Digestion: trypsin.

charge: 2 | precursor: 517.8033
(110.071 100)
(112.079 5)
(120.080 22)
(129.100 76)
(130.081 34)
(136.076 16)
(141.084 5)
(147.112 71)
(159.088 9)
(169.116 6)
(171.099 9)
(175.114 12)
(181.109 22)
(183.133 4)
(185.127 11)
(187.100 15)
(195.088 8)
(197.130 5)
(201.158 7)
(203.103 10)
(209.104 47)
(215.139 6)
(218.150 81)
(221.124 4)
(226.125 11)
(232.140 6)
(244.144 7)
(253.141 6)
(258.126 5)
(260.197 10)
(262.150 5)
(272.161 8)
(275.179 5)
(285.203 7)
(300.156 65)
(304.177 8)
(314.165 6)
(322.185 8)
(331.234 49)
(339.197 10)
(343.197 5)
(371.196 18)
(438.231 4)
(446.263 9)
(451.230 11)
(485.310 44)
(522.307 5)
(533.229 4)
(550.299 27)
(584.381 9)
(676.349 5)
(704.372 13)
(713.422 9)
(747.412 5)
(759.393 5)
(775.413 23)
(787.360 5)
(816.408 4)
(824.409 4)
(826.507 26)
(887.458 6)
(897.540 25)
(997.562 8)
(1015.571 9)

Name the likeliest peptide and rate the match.
HAIEVPGAIK 0.99

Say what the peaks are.
110.071 [imm(H)] | 147.112 [y1] | 331.234 [y3] | 209.104 [b2] | 485.310 [y5] | 550.299 [b5] | 826.507 [y8] | 897.540 [y9] | 775.413 [b8] | 181.109 [a2] | 704.372 [b7] | 185.127 [internal-AI] | 451.230 [b4] | 260.197 [y2] | 713.422 [y7] | 584.381 [y6] | 304.177 [b3-H2O] | 322.185 [b3] | 522.307 [a5] | 747.412 [a8] | 197.130 [internal-VP]

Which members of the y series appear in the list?
y1, y2, y3, y5, y6, y7, y8 and y9.